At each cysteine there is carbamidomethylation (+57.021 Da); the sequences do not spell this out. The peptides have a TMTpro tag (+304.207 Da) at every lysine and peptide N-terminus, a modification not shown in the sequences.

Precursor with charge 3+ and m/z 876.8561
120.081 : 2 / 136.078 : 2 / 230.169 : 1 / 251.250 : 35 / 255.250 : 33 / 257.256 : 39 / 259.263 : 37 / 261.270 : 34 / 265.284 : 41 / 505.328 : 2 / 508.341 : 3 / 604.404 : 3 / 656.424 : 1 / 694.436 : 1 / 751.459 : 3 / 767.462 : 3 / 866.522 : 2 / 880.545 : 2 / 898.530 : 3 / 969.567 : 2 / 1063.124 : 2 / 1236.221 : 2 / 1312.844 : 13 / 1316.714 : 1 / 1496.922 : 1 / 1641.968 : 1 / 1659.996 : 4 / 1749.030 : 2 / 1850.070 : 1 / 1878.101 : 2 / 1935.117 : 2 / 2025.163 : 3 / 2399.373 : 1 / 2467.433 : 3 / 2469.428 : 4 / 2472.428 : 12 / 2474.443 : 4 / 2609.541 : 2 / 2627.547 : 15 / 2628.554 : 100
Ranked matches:
1. SIVYLKPSYAFGSVGK [90%]
Modified residues: only the fixed ones | Molecular formula: C106[13C]21H201N21[15N]6O31 | Calculated mass: 2627.5508 Da | Error: -1.7 ppm | Share of listed intensity explained: 36% | Cleavages seen: 11 of 15 | Order taken from the database: S1-I2, P7-S8, S13-V14, G15-K16
Ions assigned:
imm F 120.081
imm Y 136.078
b2 505.328
y2 508.341
b3 604.404
y4 694.436
y5 751.459
b4 767.462
b5 880.545
y6 898.530
y7 969.567
b6 1312.844
y10 1316.714
b8 1496.922
b9-H2O 1641.968
b9 1659.996
y11 1749.030
b11 1878.101
b12 1935.117
y13 2025.163
precursor 2628.554

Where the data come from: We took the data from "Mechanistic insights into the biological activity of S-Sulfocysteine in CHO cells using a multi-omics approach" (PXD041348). In terms of species, the sample is from Cricetulus griseus. Experimental condition: run type: fraction series; strain: CHO-K1 GS; material: cells; extract: tryptic peptides, high pH reversed-phase fraction; fraction: fraction 4. The enzyme used for digestion was trypsin. For these measurements the instrument was timsTOF Pro.